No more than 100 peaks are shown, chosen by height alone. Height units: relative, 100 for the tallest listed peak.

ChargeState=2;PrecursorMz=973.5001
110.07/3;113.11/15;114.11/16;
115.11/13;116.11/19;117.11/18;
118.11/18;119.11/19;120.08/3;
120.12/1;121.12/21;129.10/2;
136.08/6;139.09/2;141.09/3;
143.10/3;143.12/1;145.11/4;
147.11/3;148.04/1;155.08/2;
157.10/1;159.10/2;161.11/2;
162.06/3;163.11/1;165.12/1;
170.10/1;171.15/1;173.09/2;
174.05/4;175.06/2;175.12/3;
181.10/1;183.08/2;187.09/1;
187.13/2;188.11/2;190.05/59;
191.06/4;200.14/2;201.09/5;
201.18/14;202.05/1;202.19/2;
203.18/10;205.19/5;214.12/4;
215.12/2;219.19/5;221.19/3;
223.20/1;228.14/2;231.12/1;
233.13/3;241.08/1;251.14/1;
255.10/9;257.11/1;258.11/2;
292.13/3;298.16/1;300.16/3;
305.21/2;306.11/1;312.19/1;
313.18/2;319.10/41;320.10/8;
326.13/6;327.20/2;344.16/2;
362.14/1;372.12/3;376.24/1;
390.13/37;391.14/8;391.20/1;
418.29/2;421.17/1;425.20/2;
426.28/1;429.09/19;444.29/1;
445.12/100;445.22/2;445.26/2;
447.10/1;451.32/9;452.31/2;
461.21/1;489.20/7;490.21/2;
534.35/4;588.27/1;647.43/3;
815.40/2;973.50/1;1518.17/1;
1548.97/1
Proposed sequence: (+42.01)-M(+15.99)EAVVNLYQELM(+15.99)K(+304.21)
Confidence: very high
Also possible: n/a
PTMs: acetylation on the N-terminus, oxidation on M1, oxidation on M12 and an iTRAQ 8-plex tag on K13
Formula: C78[13C]7H140N19[15N]O27S2
Monoisotopic mass: 1944.9843 Da
Error: +0.7 ppm
Share of listed intensity explained: 59%
Bond coverage: 7 of 12
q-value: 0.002
From protein: Elongation of very long chain fatty acids protein 1 (Elovl1, A0A1B0GWP1)
Position in protein: 134-146
Neutral mass: 1944.986 Da
What each peak is: y1 (451.32), b1 (190.05), b2 (319.10), b3 (390.13), b4 (489.20), b5 (588.27), b7 (815.40), y2-CH4SO (534.35), y3-CH4SO (647.43), b2-CH4SO (255.10), b3-CH4SO (326.13), b3-H2O (372.12), b4-CH4SO (425.20), a1 (162.06), a3 (362.14), a4 (461.21), p(2+) (973.50), int. EAV (300.16), int. VVN (313.18), int. VNL (327.20), int. NLY (391.20), int. YQE (421.17), int. VVNL (426.28), imm(Y) (136.08), whole tag (305.21), tag reporter (113.11), tag reporter (114.11), tag reporter (115.11), tag reporter (116.11), tag reporter (117.11), tag reporter (118.11), tag reporter (119.11), tag reporter (120.12), tag reporter (121.12), b1 iso1 (191.06), b2 iso1 (320.10), b3 iso1 (391.14), y1 iso1 (452.31), b4 iso1 (490.21)

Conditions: Material from Rattus rattus was analysed. The enzyme used for digestion was trypsin. Acquisition: HCD on LTQ Orbitrap Velos.